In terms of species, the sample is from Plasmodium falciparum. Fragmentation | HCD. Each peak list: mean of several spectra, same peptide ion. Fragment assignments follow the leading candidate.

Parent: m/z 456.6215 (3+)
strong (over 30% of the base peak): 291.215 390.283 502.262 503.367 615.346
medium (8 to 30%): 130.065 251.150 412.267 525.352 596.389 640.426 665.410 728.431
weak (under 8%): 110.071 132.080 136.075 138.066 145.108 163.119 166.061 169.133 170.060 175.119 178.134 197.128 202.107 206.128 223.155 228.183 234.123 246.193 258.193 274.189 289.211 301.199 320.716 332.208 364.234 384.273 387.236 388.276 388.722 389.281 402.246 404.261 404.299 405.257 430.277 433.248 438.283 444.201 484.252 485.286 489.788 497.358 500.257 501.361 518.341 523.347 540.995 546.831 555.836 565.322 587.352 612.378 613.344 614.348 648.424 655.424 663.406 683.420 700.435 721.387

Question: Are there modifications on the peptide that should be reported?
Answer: Yes, an iTRAQ 4-plex tag on the N-terminus and an iTRAQ 4-plex tag on K9.

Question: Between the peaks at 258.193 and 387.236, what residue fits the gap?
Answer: Here the gap is 129.043, a match for glutamate (E) with its residue mass of 129.043.

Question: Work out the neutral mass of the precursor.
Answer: First m/z − 1.00728, then × 3: 1366.843 Da.

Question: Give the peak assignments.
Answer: 502.262 [b3]; 390.283 [y2]; 615.346 [b4]; 503.367 [y3]; 291.215 [y1]; 728.431 [b5]; 640.426 [y4]; 251.150 [int. IH]; 110.071 [imm H]; 145.108 [cleaved tag]; 587.352 [a4]; 223.155 [int. IH-CO]; 433.248 [b6^2]; 320.716 [y4^2]; 387.236 [b2]; 484.252 [b3-H2O]; 700.435 [a5]; 274.189 [y1-NH3]; 258.193 [b1]; 555.836 [y8^2]; 364.234 [int. IIH]; 489.788 [b7^2]; 546.831 [y8-H2O^2]

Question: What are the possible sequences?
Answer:
* (+144.10)-LEDIIHLVK(+144.10), 99%

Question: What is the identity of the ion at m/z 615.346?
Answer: Peak m/z 615.346 -> b4: the first 4 residues (LEDI), charge 1+.

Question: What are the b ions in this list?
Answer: b1, b2, b3, b4, b5, b6 and b7.

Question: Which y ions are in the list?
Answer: y1, y2, y3, y4 and y8.